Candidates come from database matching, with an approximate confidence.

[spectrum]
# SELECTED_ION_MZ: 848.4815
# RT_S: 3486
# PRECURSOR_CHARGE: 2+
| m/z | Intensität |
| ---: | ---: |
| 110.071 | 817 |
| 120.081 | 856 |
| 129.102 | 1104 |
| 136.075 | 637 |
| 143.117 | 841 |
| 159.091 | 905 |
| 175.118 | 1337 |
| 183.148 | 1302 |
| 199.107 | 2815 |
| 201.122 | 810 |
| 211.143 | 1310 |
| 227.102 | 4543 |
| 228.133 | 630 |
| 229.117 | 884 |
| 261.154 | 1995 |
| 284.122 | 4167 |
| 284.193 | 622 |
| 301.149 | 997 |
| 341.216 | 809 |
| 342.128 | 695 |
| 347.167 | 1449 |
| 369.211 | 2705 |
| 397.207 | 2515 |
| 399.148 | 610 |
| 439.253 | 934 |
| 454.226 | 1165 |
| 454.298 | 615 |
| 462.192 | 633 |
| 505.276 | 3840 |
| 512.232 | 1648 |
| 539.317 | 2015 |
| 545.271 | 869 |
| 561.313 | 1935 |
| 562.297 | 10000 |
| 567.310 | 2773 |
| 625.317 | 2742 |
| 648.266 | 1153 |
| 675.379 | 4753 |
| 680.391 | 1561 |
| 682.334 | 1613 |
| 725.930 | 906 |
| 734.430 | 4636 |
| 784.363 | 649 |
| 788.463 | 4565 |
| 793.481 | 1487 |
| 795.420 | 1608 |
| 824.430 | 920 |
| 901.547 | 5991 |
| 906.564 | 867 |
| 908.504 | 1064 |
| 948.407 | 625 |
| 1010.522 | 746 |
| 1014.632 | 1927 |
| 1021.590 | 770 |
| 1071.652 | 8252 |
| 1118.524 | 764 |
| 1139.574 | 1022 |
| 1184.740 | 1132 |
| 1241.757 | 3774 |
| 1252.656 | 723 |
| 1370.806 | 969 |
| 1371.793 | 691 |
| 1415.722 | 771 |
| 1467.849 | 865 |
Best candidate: LDPEGLGIILLGPFLQ(+0.98) [99%]
PTMs: deamidation on Q16
Error: -0.6 ppm
Matched intensity: 58%
Bonds covered: 11 of 15
Source protein: Ubiquitin carboxyl-terminal hydrolase MINDY-3 (MINDY3, Q9H8M7)
Protein positions: 351-366
Species: Homo sapiens
Precursor neutral mass: 1694.948 Da
Residues the ladder does not order: L1-D2, P13-Q16
Peak annotations:
* 505.276 = y4+
* 562.297 = y5+
* 675.379 = y6+
* 788.463 = y7+
* 901.547 = y8+
* 1014.632 = y9+
* 1071.652 = y10+
* 1184.740 = y11+
* 1241.757 = y12+
* 1370.806 = y13+
* 1467.849 = y14+
* 229.117 = b2+
* 512.232 = b5+
* 625.317 = b6+
* 682.334 = b7+
* 795.420 = b8+
* 908.504 = b9+
* 1021.590 = b10+
* 545.271 = y5-NH3+
* 201.122 = a2+
* 199.107 = internal-PE-CO
* 227.102 = internal-PE
* 397.207 = internal-PEGL
* 120.081 = Imm-F

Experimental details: The material is from Homo sapiens. The experiment used HCD for fragmentation.